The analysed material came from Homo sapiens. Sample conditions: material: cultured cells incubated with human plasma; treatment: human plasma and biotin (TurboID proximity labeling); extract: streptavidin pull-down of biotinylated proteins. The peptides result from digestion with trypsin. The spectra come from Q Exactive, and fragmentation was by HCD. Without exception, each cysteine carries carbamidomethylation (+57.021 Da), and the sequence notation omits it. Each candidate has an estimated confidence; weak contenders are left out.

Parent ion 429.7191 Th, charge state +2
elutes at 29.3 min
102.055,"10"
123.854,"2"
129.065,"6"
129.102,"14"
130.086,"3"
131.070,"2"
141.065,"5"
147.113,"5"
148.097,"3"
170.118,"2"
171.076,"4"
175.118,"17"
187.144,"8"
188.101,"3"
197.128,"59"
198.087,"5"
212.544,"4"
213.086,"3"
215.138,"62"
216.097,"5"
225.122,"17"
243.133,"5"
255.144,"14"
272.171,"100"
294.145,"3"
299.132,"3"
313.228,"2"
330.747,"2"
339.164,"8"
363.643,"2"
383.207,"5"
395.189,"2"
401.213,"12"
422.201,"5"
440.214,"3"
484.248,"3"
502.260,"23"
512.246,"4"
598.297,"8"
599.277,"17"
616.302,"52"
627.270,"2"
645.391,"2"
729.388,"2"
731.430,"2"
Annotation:
  175.118 y1 +R
  272.171 y2 +P
  401.213 y3 +E
  502.260 y4 +T
  616.302 y5 +N
  729.388 y6 +L
  243.133 b2 +EL
  255.144 y2-NH3
  383.207 y3-H2O
  484.248 y4-H2O
  598.297 y5-H2O
  599.277 y5-NH3
  225.122 b2-H2O
  339.164 b3-H2O
  440.214 b4-H2O
  102.055 a1
  215.138 a2
  188.101 int. NT-CO
  198.087 int. NT-H2O
  216.097 int. NT
Likeliest peptide: ELNTEPR, probability 99%
Mods: none; Calculated monoisotopic mass: 857.4243 Da; Precursor error: -0.8 ppm; Explained intensity: 71%; Bond coverage: 6 of 6; Taxon: Homo sapiens; Measured neutral mass: 857.424 Da; Residues the ladder does not order: none